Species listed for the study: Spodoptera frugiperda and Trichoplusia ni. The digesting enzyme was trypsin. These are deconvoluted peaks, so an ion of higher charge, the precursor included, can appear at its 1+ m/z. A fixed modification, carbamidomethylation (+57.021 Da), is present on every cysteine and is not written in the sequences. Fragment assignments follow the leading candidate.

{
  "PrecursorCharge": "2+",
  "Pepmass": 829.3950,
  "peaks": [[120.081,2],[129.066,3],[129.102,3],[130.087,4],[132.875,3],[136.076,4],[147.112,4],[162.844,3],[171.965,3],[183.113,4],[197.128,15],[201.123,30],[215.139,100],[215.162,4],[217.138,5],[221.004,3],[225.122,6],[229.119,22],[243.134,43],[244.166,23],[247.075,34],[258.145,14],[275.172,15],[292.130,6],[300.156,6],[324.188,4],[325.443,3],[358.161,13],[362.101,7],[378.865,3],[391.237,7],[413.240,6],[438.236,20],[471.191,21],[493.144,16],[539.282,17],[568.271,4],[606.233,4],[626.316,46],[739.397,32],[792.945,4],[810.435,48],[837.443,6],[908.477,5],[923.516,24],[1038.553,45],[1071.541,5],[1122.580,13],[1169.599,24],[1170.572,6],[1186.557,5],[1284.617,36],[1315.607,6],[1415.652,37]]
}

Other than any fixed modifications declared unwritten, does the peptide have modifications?
Negative.

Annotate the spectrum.
y1 +K 147.11, y2 +Q 275.17, y3 +Y 438.24, y4 +T 539.28, y5 +S 626.32, y6 +L 739.40, y7 +A 810.44, y8 +L 923.52, y9 +D 1038.55, y10 +M 1169.60, y11 +D 1284.62, y12 +M 1415.65, b2 +EI 243.13, y1-H2O 129.10, y1-NH3 130.09, y2-NH3 258.15, b2-H2O 225.12, b4-H2O 471.19, a2 215.14, internal LS-H2O 183.11, internal LS 201.12, internal DL 229.12, internal MD 247.08, internal YQ 292.13, internal DLA 300.16, internal DMD 362.10, internal DLAL 413.24, internal MDMD 493.14, Y immonium 136.08

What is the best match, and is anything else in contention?
EIMDMDLALSTYQK
Match probability: 99%